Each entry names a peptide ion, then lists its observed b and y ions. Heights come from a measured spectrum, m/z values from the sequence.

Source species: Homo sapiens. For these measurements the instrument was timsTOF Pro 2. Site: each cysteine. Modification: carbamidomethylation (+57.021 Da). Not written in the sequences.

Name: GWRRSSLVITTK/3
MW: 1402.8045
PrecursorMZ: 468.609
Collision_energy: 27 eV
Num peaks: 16
349.208 26 y3
365.691 37 b6²⁺
422.233 46 b7²⁺
462.292 40 y4
471.767 48 b8²⁺
502.809 34 y9²⁺
528.309 100 b9²⁺
561.361 45 y5
578.833 27 b10²⁺
629.357 71 b11²⁺
674.445 21 y6
761.477 16 y7
843.458 18 b7
942.527 27 b8
1055.611 31 b9
1156.659 16 b10

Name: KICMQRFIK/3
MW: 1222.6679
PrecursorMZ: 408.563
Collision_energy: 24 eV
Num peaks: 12
402.217 35 b3
409.212 58 b6²⁺
411.736 32 y6²⁺
482.746 42 b7²⁺
491.752 57 y7²⁺
539.288 56 b8²⁺
548.294 40 y8²⁺
563.366 41 y4
691.425 45 y5
822.465 45 y6
964.486 32 b7
982.496 100 y7

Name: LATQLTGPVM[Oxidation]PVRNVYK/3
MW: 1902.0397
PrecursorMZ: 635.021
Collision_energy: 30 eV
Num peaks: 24
286.176 12 b3
310.176 11 y2
414.235 18 b4
438.259 22 y7²⁺
511.776 11 y8²⁺
523.287 12 y4
527.319 13 b5
609.837 17 y10²⁺
628.366 9 b6
638.348 48 y11²⁺
679.389 9 y5
688.871 100 y12²⁺
690.887 19 b13²⁺
745.413 59 y13²⁺
778.457 29 y6
809.443 20 y14²⁺
859.967 37 y15²⁺
875.510 15 y7
895.485 11 y16²⁺
1022.545 25 y8
1028.545 6 b10
1218.666 5 y10
1275.688 11 y11
1376.735 9 y12

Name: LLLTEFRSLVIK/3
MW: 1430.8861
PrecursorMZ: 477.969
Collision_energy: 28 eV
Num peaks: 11
227.175 32 b2
260.197 57 y2
431.779 65 y7²⁺
472.349 45 y4
546.824 63 y9²⁺
559.381 31 y5
603.366 100 y10²⁺
659.908 45 y11²⁺
862.551 3 y7
991.594 25 y8
1092.641 46 y9

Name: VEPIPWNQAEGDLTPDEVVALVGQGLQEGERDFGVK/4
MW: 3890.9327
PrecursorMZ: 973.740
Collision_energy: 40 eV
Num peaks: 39
326.171 27 b3
439.255 41 b4
450.271 14 y4
518.757 15 y9²⁺
536.308 10 b5
565.298 13 y5
582.786 23 y10²⁺
667.839 16 y12²⁺
722.387 7 b6
731.868 16 y13²⁺
760.379 7 y14²⁺
809.913 17 y15²⁺
836.430 13 b7
850.442 14 y7
866.455 32 y16²⁺
901.973 31 y17²⁺
907.463 11 y8
951.508 23 y18²⁺
964.489 9 b8
1001.042 18 y19²⁺
1035.526 10 b9
1036.506 15 y9
1065.563 20 y20²⁺
1123.077 7 y21²⁺
1164.564 11 y10
1164.568 8 b10
1171.603 100 y22²⁺
1221.590 5 b11
1222.127 19 y23²⁺
1278.669 12 y24²⁺
1336.182 8 y25²⁺
1336.617 14 b12
1364.693 19 y26²⁺
1429.214 15 y27²⁺
1449.701 15 b13
1464.733 11 y28²⁺
1519.750 13 y14
1528.762 3 y29²⁺
1550.749 24 b14

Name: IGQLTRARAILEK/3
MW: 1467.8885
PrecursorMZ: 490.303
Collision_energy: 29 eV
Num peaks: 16
276.155 9 y2
299.171 10 b3
389.239 9 y3
448.775 12 b8²⁺
484.293 9 b9²⁺
529.327 13 y9²⁺
540.835 20 b10²⁺
573.361 3 y5
585.870 18 y10²⁺
597.378 41 b11²⁺
649.899 16 y11²⁺
661.899 32 b12²⁺
669.404 33 b6
678.410 100 y12²⁺
800.499 7 y7
967.580 9 b9